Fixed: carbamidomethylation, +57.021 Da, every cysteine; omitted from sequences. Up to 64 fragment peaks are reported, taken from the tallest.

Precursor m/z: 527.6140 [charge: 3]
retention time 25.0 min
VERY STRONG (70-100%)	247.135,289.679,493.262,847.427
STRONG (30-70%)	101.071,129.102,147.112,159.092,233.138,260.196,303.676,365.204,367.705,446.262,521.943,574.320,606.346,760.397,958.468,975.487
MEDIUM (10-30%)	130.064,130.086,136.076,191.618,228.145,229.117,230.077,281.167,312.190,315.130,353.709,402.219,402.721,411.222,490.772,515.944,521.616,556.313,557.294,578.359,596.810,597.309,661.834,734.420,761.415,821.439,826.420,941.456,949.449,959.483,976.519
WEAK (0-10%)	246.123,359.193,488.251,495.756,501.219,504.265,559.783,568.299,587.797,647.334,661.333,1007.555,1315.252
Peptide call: ARHQIQSWQGELK, probability 0.99
Backbone bonds with an ion: 11 of 12
What each peak is:
147.112,y1
260.196,y2
446.262,y4
574.320,y5
760.397,y6
847.427,y7
975.487,y8
488.251,y8²⁺
228.145,b2
365.204,b3
493.262,b4
247.135,b4²⁺
606.346,b5
303.676,b5²⁺
367.705,b6²⁺
821.439,b7
411.222,b7²⁺
504.265,b8²⁺
568.299,b9²⁺
596.810,b10²⁺
661.333,b11²⁺
129.102,y1-H2O
130.086,y1-NH3
556.313,y5-H2O
557.294,y5-NH3
958.468,y8-NH3
359.193,b6-NH3²⁺
402.219,b7-H2O²⁺
495.756,b8-NH3²⁺
559.783,b9-NH3²⁺
587.797,b10-H2O²⁺
521.616,precursor-H2O³⁺
521.943,precursor-NH3³⁺
315.130,int(QGE)
101.071,Q immonium
159.092,W immonium
597.309,b10²⁺ iso1
661.834,b11²⁺ iso1

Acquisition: The sample originates from Homo sapiens. Proteins were subjected to digestion with trypsin. Tandem mass spectra were obtained by HCD.